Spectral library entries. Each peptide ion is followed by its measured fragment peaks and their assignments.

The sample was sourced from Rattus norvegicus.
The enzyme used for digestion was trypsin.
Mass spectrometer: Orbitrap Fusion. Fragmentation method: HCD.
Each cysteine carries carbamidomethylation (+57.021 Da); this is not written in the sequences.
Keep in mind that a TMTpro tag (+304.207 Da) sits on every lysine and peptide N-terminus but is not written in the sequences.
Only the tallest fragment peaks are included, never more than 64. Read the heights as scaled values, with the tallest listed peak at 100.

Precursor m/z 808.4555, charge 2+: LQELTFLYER
120.081	45	imm F
136.076	24	imm Y
158.093	15	y(1)-NH3
175.119	87	y(1)
187.144	14	?
197.129	11	?
217.134	14	?
223.156	10	?
227.103	12	?
230.171	27	?
233.181	8	?
245.129	14	?
249.098	17	?
249.123	9	?
251.150	27	?
258.109	20	?
267.109	13	?
269.125	8	?
287.135	9	y(2)-NH3
293.113	10	?
305.215	40	whole tag
371.193	11	internal QEL
374.172	11	?
388.289	8	?
390.304	38	a(1)
418.299	61	b(1)
434.257	23	?
436.264	9	?
451.320	20	?
467.225	14	y(3)
469.256	19	?
505.295	35	?
511.230	8	?
546.358	30	b(2)
580.310	11	y(4)
584.283	9	?
608.340	9	?
636.307	8	?
636.335	53	?
675.401	32	b(3)
721.452	18	?
727.377	11	y(5)
788.484	10	b(4)
828.426	19	y(6)
862.431	43	?
871.521	31	b(5)-H2O
889.533	17	b(5)
941.510	37	y(7)
985.457	8	?
1018.587	16	b(6)-H2O
1036.599	8	b(6)
1070.551	15	y(8)
1198.610	15	y(9)
1311.693	9	?
1386.733	11	?
1413.756	8	?
1415.748	10	?
1440.747	15	?
1441.758	28	?
1454.763	14	?
1455.767	22	?
1457.776	49	?
1458.780	84	?
1459.777	100	?
Posterior probability: 99%

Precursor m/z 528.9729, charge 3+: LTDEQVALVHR
120.081	12	?
136.076	5	?
155.093	5	?
156.077	5	?
157.134	9	internal AL-CO
158.092	9	y(1)-NH3
166.061	3	?
171.113	5	internal VA
175.119	72	y(1)
182.129	4	?
183.113	7	?
185.056	5	?
185.129	5	internal AL
195.076	3	?
195.656	7	?
199.071	4	internal TD-H2O
200.139	4	?
217.082	11	internal TD
220.108	4	?
230.170	7	?
233.181	4	?
234.135	6	?
237.135	12	internal VH
240.098	11	internal EQ-H2O
245.077	22	internal DE
248.194	3	?
251.171	5	?
252.145	21	?
258.108	3	internal EQ
277.140	6	?
278.125	8	?
284.197	4	internal VAL
294.145	4	?
295.151	19	y(2)-NH3
305.214	23	whole tag
312.178	24	y(2)
323.225	7	?
346.124	4	internal TDE
373.206	5	?
382.211	3	?
390.303	15	a(1)
394.219	6	y(3)-NH3
411.246	37	y(3)
417.295	4	?
418.298	67	b(1)
421.256	4	internal ALVH
451.320	14	?
475.320	7	?
501.335	18	b(2)-H2O
519.346	36	b(2)
524.330	46	y(4)
578.341	6	y(5)-NH3
595.367	91	y(5)
616.362	4	b(3)-H2O
633.370	4	?
634.373	100	b(3)
694.436	33	y(6)
735.421	10	a(4)
763.416	36	b(4)
780.443	9	?
805.466	6	y(7)-NH3
822.495	5	y(7)
863.478	5	a(5)
891.474	29	b(5)
Posterior probability: 99%

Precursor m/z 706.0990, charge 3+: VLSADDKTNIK
175.119	9	?
175.157	14	?
199.108	16	?
230.170	100	?
233.181	6	?
248.194	8	?
263.139	5	?
301.569	7	?
305.214	59	whole tag
312.192	6	?
323.225	13	?
376.288	50	a(1)
388.288	23	?
404.283	81	b(1)
450.318	7	?
451.320	98	y(1)
463.299	9	?
491.295	9	?
517.367	32	b(2)
548.374	7	?
564.404	20	y(2)
566.348	8	?
604.399	14	b(3)
605.338	6	?
606.402	10	y(5)++
663.917	9	y(6)++
675.438	6	b(4)
678.448	19	y(3)
733.396	9	?
761.486	6	y(4)-H2O
776.948	7	b(9)++
777.448	11	b(9)++ 13C
779.496	14	y(4)
790.464	21	b(5)
857.007	9	y(10)++
905.491	30	b(6)
921.533	6	?
961.508	14	?
971.572	6	?
979.580	16	?
980.583	26	?
1053.672	13	?
1054.672	14	?
1055.674	21	?
1149.605	6	?
1168.703	7	?
1169.701	10	?
1250.683	7	?
1256.705	8	?
1257.704	11	?
1283.725	7	?
1396.759	8	?
1443.797	6	?
1508.847	6	?
1509.841	9	?
1555.883	7	?
1556.879	10	?
1655.949	6	?
1729.998	7	?
1785.017	8	?
1786.018	12	?
1800.029	18	?
1802.036	22	?
1804.033	30	?
Posterior probability: 99%

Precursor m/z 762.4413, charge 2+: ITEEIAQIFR
120.081	28	imm F
136.076	6	?
158.092	24	y(1)-NH3
175.119	70	y(1)
190.098	20	?
197.129	9	?
200.103	23	internal AQ
230.170	19	?
231.098	14	internal TE
232.177	6	?
233.165	7	?
233.180	8	?
243.134	6	internal EI
259.092	7	internal EE
262.155	6	?
268.165	5	?
304.231	6	?
305.161	24	y(2)-NH3
305.214	49	whole tag
313.187	26	internal IAQ
322.187	21	y(2)
360.140	32	internal TEE
390.303	48	a(1)
418.246	10	y(3)-NH3
418.298	70	b(1)
435.271	12	y(3)
451.320	11	?
455.213	6	?
473.225	14	internal TEEI
519.346	13	b(2)
544.261	7	?
546.304	6	y(4)-NH3
563.330	9	y(4)
634.368	20	y(5)
648.388	27	b(3)
672.320	7	?
747.452	54	y(6)
749.435	8	a(4)
777.432	96	b(4)
785.404	6	?
876.495	41	y(7)
890.516	33	b(5)
961.553	24	b(6)
978.576	7	?
1005.537	13	y(8)
1089.612	12	b(7)
1106.584	41	y(9)
1219.665	7	?
1276.686	6	?
1291.699	6	?
1294.709	11	?
1324.727	6	?
1345.714	18	?
1346.716	23	?
1349.727	16	?
1350.731	16	?
1351.733	28	?
1362.739	43	?
1363.740	90	?
1366.747	37	?
1367.751	69	?
1368.756	100	?
1392.734	6	?
1397.752	6	?
Posterior probability: 99%